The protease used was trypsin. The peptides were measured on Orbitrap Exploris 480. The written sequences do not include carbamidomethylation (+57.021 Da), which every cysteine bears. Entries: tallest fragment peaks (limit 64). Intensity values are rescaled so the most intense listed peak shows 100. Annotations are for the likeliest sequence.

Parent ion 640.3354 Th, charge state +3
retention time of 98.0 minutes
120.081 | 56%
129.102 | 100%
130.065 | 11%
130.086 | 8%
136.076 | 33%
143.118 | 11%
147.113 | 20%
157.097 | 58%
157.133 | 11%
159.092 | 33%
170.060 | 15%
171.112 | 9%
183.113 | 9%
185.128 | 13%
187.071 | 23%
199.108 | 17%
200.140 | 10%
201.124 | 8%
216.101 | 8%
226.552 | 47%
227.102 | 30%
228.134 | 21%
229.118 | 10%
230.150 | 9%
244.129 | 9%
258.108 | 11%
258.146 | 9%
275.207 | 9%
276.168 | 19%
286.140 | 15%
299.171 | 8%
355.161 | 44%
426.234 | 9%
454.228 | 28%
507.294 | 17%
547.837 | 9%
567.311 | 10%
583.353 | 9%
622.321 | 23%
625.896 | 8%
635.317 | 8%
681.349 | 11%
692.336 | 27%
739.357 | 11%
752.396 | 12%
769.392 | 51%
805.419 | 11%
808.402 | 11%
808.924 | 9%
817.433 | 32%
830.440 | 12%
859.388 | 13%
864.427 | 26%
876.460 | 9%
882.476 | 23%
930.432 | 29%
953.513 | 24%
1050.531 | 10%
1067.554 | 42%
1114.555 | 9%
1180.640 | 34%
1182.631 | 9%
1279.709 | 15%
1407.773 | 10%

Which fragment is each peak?
129.102: a2, 157.097: b2, 120.081: F immonium, 769.392: y6, 355.161: PEQ internal, 1067.554: y9, 1180.640: y10, 817.433: y14++, 227.102: EP internal, 454.228: PEQV internal, 953.513: y8, 882.476: y7, 622.321: y5, 187.071: GE internal, 228.134: QV internal, 147.113: y1, 199.108: EP-CO internal, 507.294: y4, 1279.709: y11, 286.140: b3, 185.128: AL internal, 739.357: b7, 157.133: AL-CO internal, 258.108: EQ internal, 1050.531: y9-NH3, 567.311: PEQVL internal, 200.140: QV-CO internal, 1407.773: y12, 230.150: TK internal, 258.146: a3, 808.924: y14-NH3++, 275.207: y2, 130.086: y1-NH3, 299.171: LNA internal

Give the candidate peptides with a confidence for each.
VGEPEQVLNALFDMTKK
Chance of being right: 0.99

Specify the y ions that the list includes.
y1, y2, y4, y5, y6, y7, y8, y9, y10, y11, y12 and y14.

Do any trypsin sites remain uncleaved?
missed=1; after K16.